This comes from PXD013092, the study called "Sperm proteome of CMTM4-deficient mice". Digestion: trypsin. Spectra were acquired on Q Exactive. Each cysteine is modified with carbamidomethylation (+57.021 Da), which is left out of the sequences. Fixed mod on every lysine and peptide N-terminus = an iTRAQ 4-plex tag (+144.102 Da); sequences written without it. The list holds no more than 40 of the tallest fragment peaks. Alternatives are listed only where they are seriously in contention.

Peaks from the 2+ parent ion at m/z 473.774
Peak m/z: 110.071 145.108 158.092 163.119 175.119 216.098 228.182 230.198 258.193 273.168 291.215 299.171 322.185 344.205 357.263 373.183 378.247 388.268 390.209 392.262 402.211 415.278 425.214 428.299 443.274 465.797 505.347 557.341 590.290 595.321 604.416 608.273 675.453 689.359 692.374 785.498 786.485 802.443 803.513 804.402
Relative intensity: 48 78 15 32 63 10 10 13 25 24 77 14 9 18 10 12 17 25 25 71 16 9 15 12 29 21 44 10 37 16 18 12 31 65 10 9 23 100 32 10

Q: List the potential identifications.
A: LVAESQR
Conf.: confident

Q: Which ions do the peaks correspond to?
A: intact tag at 145.108; y1-NH3 at 158.092; y1 at 175.119; a1 at 230.198; b1 at 258.193; b2 at 357.263; y3-NH3 at 373.183; y3 at 390.209; b3 at 428.299; b4 at 557.341; y5 at 590.290; y6 at 689.359

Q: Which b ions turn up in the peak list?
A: b1, b2, b3 and b4.

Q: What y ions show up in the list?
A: y1, y3, y5 and y6.

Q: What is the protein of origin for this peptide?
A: Phosphorylase b kinase regulatory subunit beta (Phkb, Q7TSH2), residues 491 to 497; the same sequence is also encoded elsewhere (other genes: 1).

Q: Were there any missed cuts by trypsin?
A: There are none.